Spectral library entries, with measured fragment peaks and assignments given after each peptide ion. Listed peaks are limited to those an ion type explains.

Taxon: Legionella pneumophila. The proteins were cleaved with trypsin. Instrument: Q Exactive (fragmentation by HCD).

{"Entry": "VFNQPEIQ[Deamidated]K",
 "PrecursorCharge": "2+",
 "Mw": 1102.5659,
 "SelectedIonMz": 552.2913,
 "peaks": [[101.071, 97, "Imm-Q"], [120.081, 994, "Imm-F"], [129.102, 198, "y1-H2O"], [130.086, 97, "y1-NH3"], [147.113, 186, "y1"], [215.139, 67, "internal-EI-CO"], [219.149, 1000, "a2"], [227.103, 108, "internal-PE"], [243.109, 191, "internal-NQ"], [243.134, 43, "internal-EI"], [247.144, 287, "b2"], [258.145, 76, "y2-H2O"], [262.118, 114, "internal-FN"], [276.155, 92, "y2"], [340.186, 109, "internal-PEI"], [361.187, 79, "b3"], [389.239, 122, "y3"], [390.177, 51, "internal-FNQ"], [469.205, 41, "internal-NQPE"], [469.230, 144, "internal-PEIQ[Deamidated]"], [597.323, 42, "y5-H2O"], [615.335, 986, "y5"], [725.383, 80, "y6-H2O"], [726.366, 178, "y6-NH3"], [743.394, 77, "y6"], [840.410, 130, "y7-NH3"], [857.436, 711, "y7"], [987.479, 65, "y8-NH3"], [1004.508, 176, "y8"]]}
Est. probability: 99%